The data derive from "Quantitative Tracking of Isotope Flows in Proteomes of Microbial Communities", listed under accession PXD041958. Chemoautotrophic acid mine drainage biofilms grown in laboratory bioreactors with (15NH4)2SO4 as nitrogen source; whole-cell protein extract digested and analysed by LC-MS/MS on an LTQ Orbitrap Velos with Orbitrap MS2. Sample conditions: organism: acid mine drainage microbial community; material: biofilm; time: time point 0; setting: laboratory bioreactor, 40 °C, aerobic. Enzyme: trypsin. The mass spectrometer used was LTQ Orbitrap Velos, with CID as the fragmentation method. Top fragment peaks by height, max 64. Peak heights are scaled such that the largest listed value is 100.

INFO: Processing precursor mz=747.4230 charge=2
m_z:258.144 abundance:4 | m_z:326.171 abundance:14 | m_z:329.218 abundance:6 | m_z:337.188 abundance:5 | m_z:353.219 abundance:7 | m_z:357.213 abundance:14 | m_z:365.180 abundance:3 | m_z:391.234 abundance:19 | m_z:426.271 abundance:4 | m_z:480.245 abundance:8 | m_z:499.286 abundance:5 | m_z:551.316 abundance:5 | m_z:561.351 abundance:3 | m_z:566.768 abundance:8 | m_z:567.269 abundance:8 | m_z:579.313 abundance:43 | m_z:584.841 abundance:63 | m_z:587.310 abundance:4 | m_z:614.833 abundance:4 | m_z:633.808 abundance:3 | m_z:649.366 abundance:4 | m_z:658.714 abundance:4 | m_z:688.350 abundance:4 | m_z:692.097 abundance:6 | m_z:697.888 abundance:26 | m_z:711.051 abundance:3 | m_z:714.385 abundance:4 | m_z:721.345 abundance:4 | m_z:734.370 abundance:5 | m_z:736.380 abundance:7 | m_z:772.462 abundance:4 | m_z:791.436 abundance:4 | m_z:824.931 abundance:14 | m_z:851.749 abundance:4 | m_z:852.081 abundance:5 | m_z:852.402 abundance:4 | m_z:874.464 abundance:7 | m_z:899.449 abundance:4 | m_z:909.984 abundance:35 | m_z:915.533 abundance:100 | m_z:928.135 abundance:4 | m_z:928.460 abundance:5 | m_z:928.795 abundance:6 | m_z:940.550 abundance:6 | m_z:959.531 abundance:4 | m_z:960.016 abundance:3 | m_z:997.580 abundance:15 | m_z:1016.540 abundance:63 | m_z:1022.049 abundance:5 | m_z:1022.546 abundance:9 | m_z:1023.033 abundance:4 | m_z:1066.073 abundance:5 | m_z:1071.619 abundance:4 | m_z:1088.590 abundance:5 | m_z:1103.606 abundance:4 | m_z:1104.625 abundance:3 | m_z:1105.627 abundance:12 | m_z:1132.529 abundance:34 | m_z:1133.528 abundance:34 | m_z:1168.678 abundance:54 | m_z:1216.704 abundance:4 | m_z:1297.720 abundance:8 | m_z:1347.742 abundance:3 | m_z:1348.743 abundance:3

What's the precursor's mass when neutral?
1492.831 Da, from (m/z − 1.00728) × 2.

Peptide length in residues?
The peptide is 15 residues long.

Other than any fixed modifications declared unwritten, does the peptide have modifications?
None.

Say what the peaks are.
915.533 = y_9, 584.841 = y_12++, 1168.678 = y_12, 579.313 = b_6, 697.888 = y_14++, 391.234 = y_3, 997.580 = y_10-NH3, 326.171 = b_3, 1297.720 = y_13, 480.245 = b_5, 551.316 = a_6, 499.286 = y_10-NH3++, 258.144 = internal SGI, 1216.704 = b_13, 1103.606 = b_12, 649.366 = y_13++, 1071.619 = y_11, 1348.743 = b_14 M+1, 1347.742 = b_14, 561.351 = y_5

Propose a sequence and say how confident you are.
VPEPGVPSGIGLLMK (confidence 99%)

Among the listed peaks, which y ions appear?
y3, y5, y9, y11, y12, y13 and y14.

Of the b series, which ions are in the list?
b3, b5, b6, b12, b13 and b14.

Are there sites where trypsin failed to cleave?
Zero.